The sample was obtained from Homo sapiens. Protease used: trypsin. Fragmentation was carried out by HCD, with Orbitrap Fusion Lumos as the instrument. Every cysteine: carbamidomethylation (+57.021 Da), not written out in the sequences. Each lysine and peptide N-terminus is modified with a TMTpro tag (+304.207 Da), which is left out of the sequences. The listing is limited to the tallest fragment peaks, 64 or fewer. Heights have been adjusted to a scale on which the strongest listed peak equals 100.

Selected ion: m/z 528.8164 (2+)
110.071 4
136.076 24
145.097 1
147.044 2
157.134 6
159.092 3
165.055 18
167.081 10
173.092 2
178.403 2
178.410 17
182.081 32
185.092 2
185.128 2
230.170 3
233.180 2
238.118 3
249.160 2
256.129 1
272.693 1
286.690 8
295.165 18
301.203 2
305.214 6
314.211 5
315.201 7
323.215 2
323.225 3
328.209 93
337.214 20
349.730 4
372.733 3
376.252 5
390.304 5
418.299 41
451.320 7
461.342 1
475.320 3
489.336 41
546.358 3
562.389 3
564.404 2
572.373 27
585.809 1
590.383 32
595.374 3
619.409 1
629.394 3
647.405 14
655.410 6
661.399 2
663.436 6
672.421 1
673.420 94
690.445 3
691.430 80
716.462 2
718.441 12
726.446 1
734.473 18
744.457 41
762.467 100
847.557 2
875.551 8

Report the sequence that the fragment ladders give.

Neutral mass 1055.618 Da (precursor m/z 528.8164, 2+).

The b series is read from the N-terminus and starts from a proton (1.007):
b1 418.299: +417.292 = L/I with the terminal +304.21
b2 489.336: +71.037 = A
b3 590.383: +101.047 = T
b4 691.430: +101.047 = T
b5 762.467: +71.037 = A
b6 875.551: +113.084 = L/I
Beyond the last b ion, up to the whole peptide (MH+, less water): 163.06 = Y

Answer: the peptide is LATTALY, with calculated mass 1055.619 Da. The steps do not tell L from I, so the letters chosen there are not shown by the ladders.

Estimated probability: 99%
Fragment assignments:
ion	m/z
immonium Y	136.08
internal-AT-CO	145.10
internal-AL-CO	157.13
internal-AT	173.09
y1+	182.08
internal-AL	185.13
y2+	295.17
tag ion	305.21
a1+	390.30
b1+	418.30
a2+	461.34
b2+	489.34
a3+	562.39
b3-H2O+	572.37
b3+	590.38
a4+	663.44
b4-H2O+	673.42
b4+	691.43
a5+	734.47
b5-H2O+	744.46
b5+	762.47
a6+	847.56
b6+	875.55